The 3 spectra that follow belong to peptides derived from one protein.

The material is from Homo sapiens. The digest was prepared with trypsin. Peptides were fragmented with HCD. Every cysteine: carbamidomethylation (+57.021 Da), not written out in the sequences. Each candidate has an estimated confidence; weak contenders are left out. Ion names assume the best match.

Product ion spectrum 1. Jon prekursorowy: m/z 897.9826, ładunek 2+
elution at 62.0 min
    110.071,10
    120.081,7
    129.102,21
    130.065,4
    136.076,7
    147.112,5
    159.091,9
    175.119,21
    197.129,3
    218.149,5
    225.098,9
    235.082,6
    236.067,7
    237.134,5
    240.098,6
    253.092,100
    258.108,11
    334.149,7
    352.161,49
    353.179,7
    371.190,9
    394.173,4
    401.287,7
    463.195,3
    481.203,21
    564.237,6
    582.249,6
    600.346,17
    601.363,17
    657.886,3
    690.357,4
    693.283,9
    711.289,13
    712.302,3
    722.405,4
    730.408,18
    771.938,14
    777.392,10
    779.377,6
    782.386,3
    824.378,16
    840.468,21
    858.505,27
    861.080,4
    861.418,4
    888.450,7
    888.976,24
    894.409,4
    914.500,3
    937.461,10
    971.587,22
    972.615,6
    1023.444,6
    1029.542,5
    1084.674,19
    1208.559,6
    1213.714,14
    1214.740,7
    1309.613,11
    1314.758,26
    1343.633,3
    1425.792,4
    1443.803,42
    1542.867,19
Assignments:
| m/z | ion |
|---|---|
| 175.119 | y1 |
| 401.287 | y3 |
| 601.363 | y5 |
| 730.408 | y6 |
| 858.505 | y7 |
| 971.587 | y8 |
| 1084.674 | y9 |
| 1213.714 | y10 |
| 1314.758 | y11 |
| 657.886 | y11(2+) |
| 1443.803 | y12 |
| 722.405 | y12(2+) |
| 1542.867 | y13 |
| 771.938 | y13(2+) |
| 840.468 | y14(2+) |
| 253.092 | b2 |
| 352.161 | b3 |
| 481.203 | b4 |
| 582.249 | b5 |
| 711.289 | b6 |
| 824.378 | b7 |
| 937.461 | b8 |
| 1425.792 | y12-18 |
| 235.082 | b2-18 |
| 334.149 | b3-18 |
| 463.195 | b4-18 |
| 564.237 | b5-18 |
| 693.283 | b6-18 |
| 225.098 | a2 |
| 888.976 | precursor-18(2+) |
| 237.134 | int(HV) |
| 110.071 | imm H |
Peptide: DHVETELLKEAELIR [confident]

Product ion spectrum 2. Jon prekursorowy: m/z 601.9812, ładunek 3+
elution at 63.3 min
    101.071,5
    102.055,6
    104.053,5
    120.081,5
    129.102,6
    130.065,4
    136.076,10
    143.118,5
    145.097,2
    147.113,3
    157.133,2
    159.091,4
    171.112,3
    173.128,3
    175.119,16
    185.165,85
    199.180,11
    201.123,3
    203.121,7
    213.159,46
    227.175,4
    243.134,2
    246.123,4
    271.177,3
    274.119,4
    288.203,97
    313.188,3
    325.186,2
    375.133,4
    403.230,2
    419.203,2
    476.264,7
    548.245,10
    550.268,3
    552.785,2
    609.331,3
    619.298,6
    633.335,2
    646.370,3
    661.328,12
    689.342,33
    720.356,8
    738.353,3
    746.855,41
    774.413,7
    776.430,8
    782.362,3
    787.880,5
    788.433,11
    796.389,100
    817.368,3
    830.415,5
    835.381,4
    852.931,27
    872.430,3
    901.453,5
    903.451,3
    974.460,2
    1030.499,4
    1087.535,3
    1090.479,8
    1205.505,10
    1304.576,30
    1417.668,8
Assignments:
| m/z | ion |
|---|---|
| 175.119 | y1 |
| 288.203 | y2 |
| 403.230 | y3 |
| 619.298 | y5 |
| 720.356 | y6 |
| 835.381 | y7 |
| 552.785 | y9(2+) |
| 609.331 | y10(2+) |
| 689.342 | y11(2+) |
| 746.855 | y12(2+) |
| 796.389 | y13(2+) |
| 852.931 | y14(2+) |
| 213.159 | b2 |
| 271.177 | y2-17 |
| 817.368 | y7-18 |
| 974.460 | y8-17 |
| 1087.535 | y9-17 |
| 787.880 | y13-17(2+) |
| 185.165 | a2 |
| 199.180 | int(IL-28) |
| 227.175 | int(IL) |
| 375.133 | int(VDC) |
| 102.055 | imm E |
Peptide: VLVDCILRDTSEDLR [confident]

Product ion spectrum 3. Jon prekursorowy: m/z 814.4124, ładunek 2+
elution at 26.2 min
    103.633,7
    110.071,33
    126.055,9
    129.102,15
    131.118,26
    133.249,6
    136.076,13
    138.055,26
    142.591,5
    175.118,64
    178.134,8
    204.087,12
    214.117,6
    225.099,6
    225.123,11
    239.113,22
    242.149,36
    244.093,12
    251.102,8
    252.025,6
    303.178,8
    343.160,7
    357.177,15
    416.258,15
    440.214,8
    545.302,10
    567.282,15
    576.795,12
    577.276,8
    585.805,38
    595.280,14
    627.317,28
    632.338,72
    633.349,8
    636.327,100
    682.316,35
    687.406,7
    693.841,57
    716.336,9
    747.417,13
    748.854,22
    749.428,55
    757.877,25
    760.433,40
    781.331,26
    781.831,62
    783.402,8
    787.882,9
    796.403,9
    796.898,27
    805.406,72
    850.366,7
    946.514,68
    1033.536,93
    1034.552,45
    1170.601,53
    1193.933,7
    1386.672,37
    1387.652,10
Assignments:
| m/z | ion |
|---|---|
| 175.118 | y1 |
| 303.178 | y2 |
| 416.258 | y3 |
| 545.302 | y4 |
| 632.338 | y5 |
| 760.433 | y6 |
| 946.514 | y7 |
| 1033.536 | y8 |
| 1170.601 | y9 |
| 585.805 | y9(2+) |
| 636.327 | y10(2+) |
| 1386.672 | y11 |
| 693.841 | y11(2+) |
| 757.877 | y12(2+) |
| 242.149 | b2 |
| 357.177 | b3 |
| 595.280 | b5 |
| 682.316 | b6 |
| 576.795 | y9-18(2+) |
| 627.317 | y10-18(2+) |
| 748.854 | y12-18(2+) |
| 225.123 | b2-17 |
| 440.214 | b4-18 |
| 577.276 | b5-18 |
| 805.406 | precursor-18(2+) |
| 225.099 | int(HS) |
| 239.113 | int(TH) |
| 244.093 | int(QD) |
| 110.071 | imm H |
Peptide: LQDTHSWKSELQR [confident]

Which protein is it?
Tektin-4 (TEKT4, Q8WW24).

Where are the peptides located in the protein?
LQDTHSWKSELQR (95-107), DHVETELLKEAELIR (158-172), VLVDCILRDTSEDLR (268-282).

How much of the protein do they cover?
Coverage = 43/435 residues = 10%.